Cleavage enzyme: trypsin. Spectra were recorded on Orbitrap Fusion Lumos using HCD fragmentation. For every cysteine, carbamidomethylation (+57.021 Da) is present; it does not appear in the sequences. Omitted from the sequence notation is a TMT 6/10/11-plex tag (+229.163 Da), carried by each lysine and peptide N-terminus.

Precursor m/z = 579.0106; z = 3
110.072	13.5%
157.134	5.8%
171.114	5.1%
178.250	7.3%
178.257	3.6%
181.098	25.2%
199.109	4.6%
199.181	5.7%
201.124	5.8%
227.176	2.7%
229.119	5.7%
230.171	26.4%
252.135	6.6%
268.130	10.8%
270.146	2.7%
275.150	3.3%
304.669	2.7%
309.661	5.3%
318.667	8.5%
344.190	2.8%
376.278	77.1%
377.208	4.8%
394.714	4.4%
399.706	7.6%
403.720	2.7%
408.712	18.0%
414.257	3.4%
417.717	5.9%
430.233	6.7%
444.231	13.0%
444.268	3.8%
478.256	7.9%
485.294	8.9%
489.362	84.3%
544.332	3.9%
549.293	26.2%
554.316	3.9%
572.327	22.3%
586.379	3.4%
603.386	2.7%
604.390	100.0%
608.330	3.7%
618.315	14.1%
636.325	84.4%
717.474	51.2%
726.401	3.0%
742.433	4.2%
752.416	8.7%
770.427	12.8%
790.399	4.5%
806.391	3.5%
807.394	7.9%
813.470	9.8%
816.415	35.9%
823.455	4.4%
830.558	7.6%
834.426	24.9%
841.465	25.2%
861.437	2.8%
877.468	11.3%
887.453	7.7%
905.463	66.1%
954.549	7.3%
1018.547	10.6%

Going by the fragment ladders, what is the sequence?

The precursor at m/z 579.0106 with charge 3+ has a neutral mass of 1734.010 Da.

y series (read from the C-terminus; start 19.018, water plus a proton):
y1 376.278: +357.260 = K(+229.16)
y2 489.362: +113.084 = L/I
y3 604.390: +115.028 = D
y4 717.474: +113.084 = L/I
y5 830.558: +113.084 = L/I
Taking the last y ion from MH+ leaves 904.46 = residues not identified by this step

b ladder from the N-terminus, baseline proton = 1.007:
b1 377.208: +376.201 = M(+15.99) with the terminal +229.16
b2 478.256: +101.048 = T
b3 549.293: +71.037 = A
b4 636.325: +87.032 = S
b6 834.426: +198.101 = tentatively P + T, order unknown
b7 905.463: +71.037 = A
b8 1018.547: +113.084 = L/I

That gives M(+15.99)TAS[198.101 Da]ALLDLK; these steps do not settle the rest. I and L are not distinguished.

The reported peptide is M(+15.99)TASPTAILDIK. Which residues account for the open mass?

198.101 = PT (calculated 198.100)
The whole peptide comes to 1734.000 Da, against 1734.010 measured.

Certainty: 99%
Fragment assignments: y1 at 376.28, y2 at 489.36, y3 at 604.39, y4 at 717.47, y5 at 830.56, b1 at 377.21, b2 at 478.26, b3 at 549.29, b4 at 636.33, b6 at 834.43, b7 at 905.46, b8 at 1018.55, y3-H2O at 586.38, b2-CH4SO at 414.26, b3-CH4SO at 485.29, b4-CH4SO at 572.33, b4-H2O at 618.32, b6-CH4SO at 770.43, b6-H2O at 816.42, b7-CH4SO at 841.47, b7-H2O at 887.45, b8-CH4SO at 954.55, a4 at 608.33, a7 at 877.47, internal-PT-CO at 171.11, internal-PT-H2O at 181.10, internal-PT at 199.11, internal-IL-CO at 199.18, internal-LD-CO at 201.12, internal-IL at 227.18, internal-LD at 229.12, internal-PTA-H2O at 252.14, internal-PTA at 270.15, whole tag at 230.17